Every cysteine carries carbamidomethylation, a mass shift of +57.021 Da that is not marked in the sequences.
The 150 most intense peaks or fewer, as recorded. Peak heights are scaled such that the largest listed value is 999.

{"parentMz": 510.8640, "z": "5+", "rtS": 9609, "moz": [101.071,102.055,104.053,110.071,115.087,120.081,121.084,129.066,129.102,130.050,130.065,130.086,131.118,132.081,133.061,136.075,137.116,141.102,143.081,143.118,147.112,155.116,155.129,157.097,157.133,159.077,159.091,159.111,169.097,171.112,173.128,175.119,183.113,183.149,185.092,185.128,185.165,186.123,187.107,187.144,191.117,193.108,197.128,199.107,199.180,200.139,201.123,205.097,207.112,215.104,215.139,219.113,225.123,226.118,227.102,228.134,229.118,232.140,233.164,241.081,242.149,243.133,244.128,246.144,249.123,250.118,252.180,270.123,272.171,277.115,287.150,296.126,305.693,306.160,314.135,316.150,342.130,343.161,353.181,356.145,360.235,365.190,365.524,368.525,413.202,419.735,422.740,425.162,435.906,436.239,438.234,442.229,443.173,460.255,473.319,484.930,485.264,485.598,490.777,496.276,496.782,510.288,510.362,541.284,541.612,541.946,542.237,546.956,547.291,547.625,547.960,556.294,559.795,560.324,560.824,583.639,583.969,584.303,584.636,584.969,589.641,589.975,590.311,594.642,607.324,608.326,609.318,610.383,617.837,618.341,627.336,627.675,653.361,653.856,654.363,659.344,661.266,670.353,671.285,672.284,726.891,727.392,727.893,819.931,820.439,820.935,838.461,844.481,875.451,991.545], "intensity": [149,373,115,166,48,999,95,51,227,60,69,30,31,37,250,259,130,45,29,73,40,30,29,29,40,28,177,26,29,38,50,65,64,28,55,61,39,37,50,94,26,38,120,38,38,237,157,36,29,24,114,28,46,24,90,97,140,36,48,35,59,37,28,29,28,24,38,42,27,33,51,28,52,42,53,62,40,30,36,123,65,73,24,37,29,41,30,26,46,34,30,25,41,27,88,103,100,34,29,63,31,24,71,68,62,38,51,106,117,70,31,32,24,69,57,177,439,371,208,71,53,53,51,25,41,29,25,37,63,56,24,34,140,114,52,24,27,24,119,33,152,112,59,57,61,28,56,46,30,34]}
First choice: VESPEEIQWFADKFSFHLKGR (firm)
Modified residues: none
Molecular formula: C119H172N30O33
Share of listed intensity explained: 45%
Backbone bonds with an ion: 18 of 20
Fragment matches:
120.08	Imm-F
102.06	Imm-E
159.09	Imm-W
110.07	Imm-H
201.12	a2
726.89	y12^2+
101.07	Imm-Q
653.36	y11^2+
229.12	b2
356.15	internal PEE
671.29	b6
547.29	y13^3+ M+1
727.39	y12^2+ M+1
546.96	y13^3+
484.93	y12^3+
485.26	y12^3+ M+1
121.08	Imm-F M+1
473.32	y4
547.63	y13^3+ M+2
560.32	y9^2+
175.12	y1
360.24	y3
617.84	y10^2+
496.28	y8^2+
316.15	b3
820.44	y13^2+ M+1
727.89	y12^2+ M+2
819.93	y13^2+
560.82	y9^2+ M+1
618.34	y10^2+ M+1
589.64	y14^3+
589.98	y14^3+ M+1
314.14	internal ESP
305.69	y5^2+
590.31	y14^3+ M+2
435.91	y11^3+
844.48	y7
610.38	y5
232.14	y2
991.55	y8
485.60	y12^3+ M+2
436.24	y11^3+ M+1
627.68	y15^3+ M+1
672.28	b6 M+1
547.96	y13^3+ M+3
422.74	y7^2+
875.45	y14-17^2+
413.20	b4
296.13	internal ESP-18
820.94	y13^2+ M+2
609.32	y10-17^2+
670.35	y16^3+
627.34	y15^3+

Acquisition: The sample was obtained from Homo sapiens. Experimental condition: material: prostate tissue (FFPE radical prostatectomy); extract: whole cell protein extract, SAX fractionated; method: Super-SILAC spike-in reference, Q Exactive. Protein digestion was performed with trypsin. Fragmentation used: HCD.